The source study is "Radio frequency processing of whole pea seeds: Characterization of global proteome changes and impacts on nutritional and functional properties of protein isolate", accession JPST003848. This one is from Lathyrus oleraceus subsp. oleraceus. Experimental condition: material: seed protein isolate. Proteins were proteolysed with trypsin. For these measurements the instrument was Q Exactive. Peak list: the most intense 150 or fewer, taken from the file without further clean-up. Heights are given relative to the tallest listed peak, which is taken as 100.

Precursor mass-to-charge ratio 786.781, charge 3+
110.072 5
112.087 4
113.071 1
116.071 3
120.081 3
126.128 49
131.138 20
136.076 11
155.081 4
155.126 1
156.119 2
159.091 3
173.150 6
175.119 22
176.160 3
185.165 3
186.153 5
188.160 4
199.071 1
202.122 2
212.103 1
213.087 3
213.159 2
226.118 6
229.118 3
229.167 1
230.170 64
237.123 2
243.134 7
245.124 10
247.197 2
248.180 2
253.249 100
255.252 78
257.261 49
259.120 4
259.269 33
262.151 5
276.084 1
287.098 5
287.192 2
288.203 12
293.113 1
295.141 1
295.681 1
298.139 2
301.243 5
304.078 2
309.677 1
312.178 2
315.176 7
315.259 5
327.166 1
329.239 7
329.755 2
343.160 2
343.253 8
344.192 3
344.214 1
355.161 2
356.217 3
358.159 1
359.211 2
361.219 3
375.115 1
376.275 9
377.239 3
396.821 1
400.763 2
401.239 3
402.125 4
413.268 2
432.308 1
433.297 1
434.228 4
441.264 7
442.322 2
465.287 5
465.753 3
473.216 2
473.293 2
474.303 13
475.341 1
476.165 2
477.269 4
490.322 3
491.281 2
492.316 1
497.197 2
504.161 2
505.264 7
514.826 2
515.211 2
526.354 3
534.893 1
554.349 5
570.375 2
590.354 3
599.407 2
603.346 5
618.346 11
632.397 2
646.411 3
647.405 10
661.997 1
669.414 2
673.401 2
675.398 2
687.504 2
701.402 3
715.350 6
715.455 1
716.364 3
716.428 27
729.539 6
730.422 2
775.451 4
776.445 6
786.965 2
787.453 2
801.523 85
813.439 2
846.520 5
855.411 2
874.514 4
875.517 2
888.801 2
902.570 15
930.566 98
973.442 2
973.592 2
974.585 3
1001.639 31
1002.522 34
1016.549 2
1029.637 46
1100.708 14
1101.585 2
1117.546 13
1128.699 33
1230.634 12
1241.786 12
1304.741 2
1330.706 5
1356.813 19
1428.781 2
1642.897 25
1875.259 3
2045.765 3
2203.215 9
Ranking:
#1 (tmt)-VK(tmt)DEVVLDGNDIELVSR [99%]
Calculated mass: 2357.3208 Da | Bonds covered: 13 of 16 | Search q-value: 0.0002 | Stretches of unproven order: K2-D3, G9-D11
Identified fragments:
930.566: b4
801.523: b3
230.170: cleaved tag
126.128: reporter
1029.637: b5
1002.522: y9
1128.699: b6
1001.639: a5
716.428: y6
1642.897: b11
175.119: y1
131.138: reporter
1356.813: b8
902.570: a4
1100.708: a6
1117.546: y10
474.303: y4
1230.634: y11
1241.786: b7
245.124: y2-NH3
329.239: b1
243.134: int(IE)
603.346: y5
262.151: y2
301.243: a1
287.098: int(DGN)
402.125: int(DGND)
112.087: immonium R-NH3
361.219: y3
229.118: int(EV)
356.217: int(IEL)
701.402: int(K(tmt)DEV)
185.165: int(VL-CO)
344.192: y3-NH3
1428.781: y13
343.160: int(NDI)
813.439: y7-H2O
473.293: int(K(tmt)D)
213.159: int(VL)
358.159: int(DIE)